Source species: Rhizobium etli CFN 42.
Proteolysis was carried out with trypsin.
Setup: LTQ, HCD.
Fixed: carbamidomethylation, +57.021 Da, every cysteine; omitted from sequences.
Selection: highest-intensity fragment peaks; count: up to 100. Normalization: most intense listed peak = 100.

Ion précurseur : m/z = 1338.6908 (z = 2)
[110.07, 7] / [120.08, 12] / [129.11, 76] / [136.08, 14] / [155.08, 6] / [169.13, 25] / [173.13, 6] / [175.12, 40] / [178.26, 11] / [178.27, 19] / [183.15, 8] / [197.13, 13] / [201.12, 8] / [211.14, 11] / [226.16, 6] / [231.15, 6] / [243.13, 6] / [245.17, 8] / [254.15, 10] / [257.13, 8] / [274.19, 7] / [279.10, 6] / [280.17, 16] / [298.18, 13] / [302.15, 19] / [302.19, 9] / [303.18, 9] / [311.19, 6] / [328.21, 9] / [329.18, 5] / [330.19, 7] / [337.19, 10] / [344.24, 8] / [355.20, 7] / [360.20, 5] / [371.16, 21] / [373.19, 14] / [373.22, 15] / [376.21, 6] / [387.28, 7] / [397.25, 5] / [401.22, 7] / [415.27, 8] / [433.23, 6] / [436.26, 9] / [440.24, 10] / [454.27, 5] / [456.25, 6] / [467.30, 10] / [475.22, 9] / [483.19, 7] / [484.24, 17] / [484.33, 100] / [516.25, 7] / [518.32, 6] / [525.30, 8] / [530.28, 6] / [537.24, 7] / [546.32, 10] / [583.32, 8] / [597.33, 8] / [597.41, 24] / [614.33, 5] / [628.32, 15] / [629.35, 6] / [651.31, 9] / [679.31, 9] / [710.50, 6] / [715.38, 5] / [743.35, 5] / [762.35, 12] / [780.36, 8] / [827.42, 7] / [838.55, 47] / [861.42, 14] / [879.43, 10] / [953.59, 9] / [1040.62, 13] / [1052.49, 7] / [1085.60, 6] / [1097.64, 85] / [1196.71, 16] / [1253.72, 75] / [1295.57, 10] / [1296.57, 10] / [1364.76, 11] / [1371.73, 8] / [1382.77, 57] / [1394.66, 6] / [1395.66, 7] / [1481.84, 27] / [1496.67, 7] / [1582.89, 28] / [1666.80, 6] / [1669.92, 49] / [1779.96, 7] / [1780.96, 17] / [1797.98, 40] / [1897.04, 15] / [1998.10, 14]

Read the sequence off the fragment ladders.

In neutral form, the 2+ precursor at m/z 1338.6908 has a mass of 2675.367 Da.

y-ion ladder, read starting at the C-terminus, from H2O plus a proton (19.018):
y1 175.12: +156.10 = R
y2 274.19: +99.07 = V
y4 484.33: +210.14 = possibly L/I + P (order not shown)
y5 597.41: +113.08 = L/I
y6 710.50: +113.09 = L/I
y7 838.55: +128.05 = Q
y8 953.59: +115.04 = D
y9 1040.62: +87.03 = S
y10 1097.64: +57.02 = G
y11 1196.71: +99.07 = V
y12 1253.72: +57.01 = G
y13 1382.77: +129.05 = E
y14 1481.84: +99.07 = V
y15 1582.89: +101.05 = T
y16 1669.92: +87.03 = S
y17 1797.98: +128.06 = Q
y18 1897.04: +99.06 = V
y19 1998.10: +101.06 = T
From the last y ion to the whole peptide (MH+): 678.27 = a gap of unknown composition

From a start of one proton (1.007), the b ions read from the N-terminal end:
b2 279.10: +278.09 = possibly D + Y, or F + M, or M + M(+15.99) (order not shown)
b4 483.19: +204.09 = possibly F + G (order not shown)
b6 679.31: +196.12 = possibly P + V (order not shown)
b7 780.36: +101.05 = T
b8 879.43: +99.07 = V

Combined: (278.09 Da)(204.09 Da)(196.12 Da)TVQSTVEGVGSDQLL(210.14 Da)VR. These steps give only the mass of each gap. Any L could be I.

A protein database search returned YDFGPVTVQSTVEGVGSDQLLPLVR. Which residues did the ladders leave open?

278.09: YD, 278.090 by calculation
204.09: FG, 204.090 by calculation
196.12: PV, 196.121 by calculation
210.14: PL, 210.137 by calculation
The peptide's calculated mass is 2675.381 Da.

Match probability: 90%
Marked peaks: [(120.08, "imm F"), (136.08, "imm Y"), (155.08, "int. GP"), (169.13, "int. PV-CO"), (173.13, "int. VT-CO"), (175.12, "y1"), (183.15, "int. LP-CO"), (197.13, "int. PV"), (201.12, "int. VT"), (211.14, "int. LP"), (254.15, "int. GPV"), (274.19, "y2"), (279.10, "b2"), (280.17, "int. PVT-H2O"), (298.18, "int. PVT"), (302.15, "int. FGP"), (329.18, "int. TVQ"), (355.20, "int. GPVT"), (397.25, "int. PVTV"), (401.22, "int. FGPV"), (467.30, "y4-NH3"), (483.19, "b4"), (484.33, "y4"), (525.30, "int. PVTVQ"), (597.41, "y5"), (651.31, "a6"), (679.31, "b6"), (710.50, "y6"), (762.35, "b7-H2O"), (780.36, "b7"), (838.55, "y7"), (861.42, "b8-H2O"), (879.43, "b8"), (953.59, "y8"), (1040.62, "y9"), (1097.64, "y10"), (1196.71, "y11"), (1253.72, "y12"), (1364.76, "y13-H2O"), (1382.77, "y13"), (1481.84, "y14"), (1582.89, "y15"), (1669.92, "y16"), (1779.96, "y17-H2O"), (1780.96, "y17-NH3"), (1797.98, "y17"), (1897.04, "y18"), (1998.10, "y19")]